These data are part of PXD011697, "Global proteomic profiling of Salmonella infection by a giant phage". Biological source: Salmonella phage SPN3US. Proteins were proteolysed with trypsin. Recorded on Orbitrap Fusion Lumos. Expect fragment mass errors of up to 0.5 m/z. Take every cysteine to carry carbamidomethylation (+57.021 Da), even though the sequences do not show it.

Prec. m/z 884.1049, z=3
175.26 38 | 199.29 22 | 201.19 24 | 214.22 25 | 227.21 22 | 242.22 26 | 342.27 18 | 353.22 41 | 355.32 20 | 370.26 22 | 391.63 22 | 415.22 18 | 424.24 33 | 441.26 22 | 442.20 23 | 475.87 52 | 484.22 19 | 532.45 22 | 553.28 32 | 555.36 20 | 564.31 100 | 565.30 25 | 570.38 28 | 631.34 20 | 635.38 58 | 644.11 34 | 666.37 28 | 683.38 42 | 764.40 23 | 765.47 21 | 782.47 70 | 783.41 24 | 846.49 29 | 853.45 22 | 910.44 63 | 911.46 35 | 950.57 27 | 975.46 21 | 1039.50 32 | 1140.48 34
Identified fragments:
ion	m/z
y1 +R	175.26
y4 +PYE	564.31
y5 +A	635.38
y7 +AM[Oxidation]	853.45
y8 +G	910.44
y9 +E	1039.50
y10 +T	1140.48
b2 +QL	242.22
b3 +Q	370.26
b4 +A	441.26
b5 +E	570.38
b6 +I	683.38
b3-NH3	353.22
b4-NH3	424.24
b5-NH3	553.28
b6-NH3	666.37
b9-H2O	950.57
a2	214.22
a3	342.27
y6++ or b7++	391.63
y6-H2O or b7-H2O	764.40
b7 or y6	782.47
y4 13C	565.30
y8 13C	911.46
Best candidate: QLQAEIVVSLVDSQTEGAM[Oxidation]APYER
ID confidence: high
Molecular formula: C113H184N30O41S | Theoretical neutral mass: 2649.2956 Da | Matched intensity: 69% | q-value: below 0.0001 | From protein: Uncharacterized protein (SPN3US_0022, G5DEB5) | Residues: 289-312 | Observed mass: 2649.293 Da | Order taken from the database: Q1-L2, V7-Q14, A18-M19, P21-E23